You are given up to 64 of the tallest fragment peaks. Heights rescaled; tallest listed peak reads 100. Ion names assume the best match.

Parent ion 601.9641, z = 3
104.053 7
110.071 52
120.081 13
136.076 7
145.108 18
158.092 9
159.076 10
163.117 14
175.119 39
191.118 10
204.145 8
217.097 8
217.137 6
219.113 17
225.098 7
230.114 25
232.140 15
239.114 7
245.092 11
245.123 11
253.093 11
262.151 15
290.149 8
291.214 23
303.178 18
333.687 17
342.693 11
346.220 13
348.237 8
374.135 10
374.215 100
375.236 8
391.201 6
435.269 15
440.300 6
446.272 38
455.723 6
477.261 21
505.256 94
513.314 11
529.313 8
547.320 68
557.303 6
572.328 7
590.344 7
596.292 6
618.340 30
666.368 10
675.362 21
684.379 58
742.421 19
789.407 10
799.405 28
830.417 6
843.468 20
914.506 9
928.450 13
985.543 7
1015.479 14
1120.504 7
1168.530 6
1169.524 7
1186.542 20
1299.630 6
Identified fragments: 374.215 -> b3 | 505.256 -> b4 | 547.320 -> y5 | 684.379 -> y6 | 110.071 -> imm(H) | 175.119 -> y1 | 446.272 -> y4 | 618.340 -> b5 | 799.405 -> y7 | 675.362 -> b6 | 477.261 -> a4 | 1186.542 -> y11 | 145.108 -> tag ion | 303.178 -> b2 | 333.687 -> y6-H2O++ | 232.140 -> b1 | 262.151 -> y2 | 1015.479 -> y9 | 928.450 -> y8 | 346.220 -> a3 | 342.693 -> y6++ | 253.093 -> internal DH | 245.123 -> y2-NH3 | 789.407 -> b7 | 666.368 -> y6-H2O | 158.092 -> y1-NH3 | 375.236 -> y3 | 529.313 -> y5-H2O | 204.145 -> a1 | 1120.504 -> b10 | 1169.524 -> y11-NH3 | 104.053 -> imm(M) | 590.344 -> a5 | 239.114 -> internal HT | 225.098 -> internal DH-CO | 596.292 -> precursor-NH3+++ | 391.201 -> y7-H2O++ | 1299.630 -> y12 | 455.723 -> y8-H2O++ | 1168.530 -> y11-H2O
Ranked matches:
1) [iTRAQ4plex]-SAAMLGNSEDHTALSR 99%
Mods: an iTRAQ 4-plex tag on the N-terminus | Error: +0.1 ppm | Share of listed intensity explained: 75% | Backbone bonds with an ion: 15 of 15 | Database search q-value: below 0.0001 | Taxon: Mus musculus | Neutral mass: 1802.870 Da | Residues the ladder does not order: none

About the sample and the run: Source species: Mus musculus. Experimental condition: material: sperm; itraq mix: Cmtm4 knockout and wild type. The digestion used trypsin. Acquisition instrument: Q Exactive.